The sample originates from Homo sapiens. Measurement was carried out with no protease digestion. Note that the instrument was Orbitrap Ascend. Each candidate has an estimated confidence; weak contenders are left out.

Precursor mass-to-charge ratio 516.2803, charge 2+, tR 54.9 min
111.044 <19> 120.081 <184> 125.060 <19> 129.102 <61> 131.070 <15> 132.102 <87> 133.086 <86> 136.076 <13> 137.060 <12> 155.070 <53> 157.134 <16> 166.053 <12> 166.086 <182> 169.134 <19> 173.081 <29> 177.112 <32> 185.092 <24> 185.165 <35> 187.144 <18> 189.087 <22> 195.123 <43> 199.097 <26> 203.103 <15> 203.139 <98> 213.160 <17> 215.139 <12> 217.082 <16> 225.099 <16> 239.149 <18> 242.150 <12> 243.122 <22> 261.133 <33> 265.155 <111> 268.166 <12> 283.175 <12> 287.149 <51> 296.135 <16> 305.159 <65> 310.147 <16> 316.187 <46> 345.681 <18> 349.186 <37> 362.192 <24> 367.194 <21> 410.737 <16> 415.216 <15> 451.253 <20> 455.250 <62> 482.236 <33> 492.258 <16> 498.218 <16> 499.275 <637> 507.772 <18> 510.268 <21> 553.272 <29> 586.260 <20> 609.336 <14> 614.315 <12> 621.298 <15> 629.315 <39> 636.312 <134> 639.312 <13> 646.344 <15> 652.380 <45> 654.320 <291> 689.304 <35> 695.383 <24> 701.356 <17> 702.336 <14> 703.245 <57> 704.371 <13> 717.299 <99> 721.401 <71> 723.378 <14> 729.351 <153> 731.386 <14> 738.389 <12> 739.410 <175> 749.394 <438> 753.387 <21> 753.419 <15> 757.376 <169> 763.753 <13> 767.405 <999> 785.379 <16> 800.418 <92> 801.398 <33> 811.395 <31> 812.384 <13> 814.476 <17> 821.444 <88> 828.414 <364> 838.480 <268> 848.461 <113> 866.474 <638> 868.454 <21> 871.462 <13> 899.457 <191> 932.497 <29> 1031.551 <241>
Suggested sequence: KESHATLVF, 0.99
Elemental formula: C47H74N12O14; Error: +1.3 ppm; Organism: Homo sapiens; Residues whose order the peaks leave open: K1-H4
Peak labels:
immonium F	120.081
y1	166.086
internal LV-CO	185.165
internal TL-CO	187.144
internal ES-CO	189.087
internal LV	213.160
internal TL	215.139
internal ES	217.082
internal SH	225.099
y2	265.155
internal SHA	296.135
b4	482.236
b5	553.272
b6-H2O	636.312
b6	654.320
a7	739.410
b7-H2O	749.394
b7	767.405
a8	838.480
b8-H2O	848.461
b8	866.474
precursor	1031.551